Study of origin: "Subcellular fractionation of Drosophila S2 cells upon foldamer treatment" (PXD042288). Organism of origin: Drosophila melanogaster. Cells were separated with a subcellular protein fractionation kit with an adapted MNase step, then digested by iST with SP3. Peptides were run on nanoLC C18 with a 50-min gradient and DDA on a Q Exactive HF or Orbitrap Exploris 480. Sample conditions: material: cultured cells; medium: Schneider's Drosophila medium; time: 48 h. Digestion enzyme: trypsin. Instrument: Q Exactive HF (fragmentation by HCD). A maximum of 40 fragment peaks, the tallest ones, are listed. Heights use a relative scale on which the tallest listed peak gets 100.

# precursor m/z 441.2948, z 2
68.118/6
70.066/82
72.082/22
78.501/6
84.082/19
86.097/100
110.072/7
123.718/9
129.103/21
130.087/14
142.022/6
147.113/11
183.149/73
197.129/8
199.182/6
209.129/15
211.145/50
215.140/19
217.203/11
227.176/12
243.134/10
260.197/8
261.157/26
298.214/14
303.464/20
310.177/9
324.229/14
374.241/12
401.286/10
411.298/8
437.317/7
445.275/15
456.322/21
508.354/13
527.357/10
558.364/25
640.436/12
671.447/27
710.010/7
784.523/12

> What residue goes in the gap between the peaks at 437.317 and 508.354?
Here the gap is 71.037, a match for alanine (A) with its residue mass of 71.037.

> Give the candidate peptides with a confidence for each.
PLILAINK
ID confidence: near certain

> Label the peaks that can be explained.
immonium P 70.066
immonium K-NH3 84.082
immonium L/I 86.097
y1-H2O 129.103
y1-NH3 130.087
y1 147.113
a2 183.149
internal-LI-CO 199.182
b2 211.145
internal-LI 227.176
y2 261.157
internal-ILA 298.214
b3 324.229
y3 374.241
internal-LILA 411.298
b4 437.317
y4 445.275
b5 508.354
y5 558.364
y6 671.447
y7 784.523

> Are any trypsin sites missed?
Zero.

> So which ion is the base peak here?
m/z 86.097: immonium L/I, the immonium ion of leucine or isoleucine.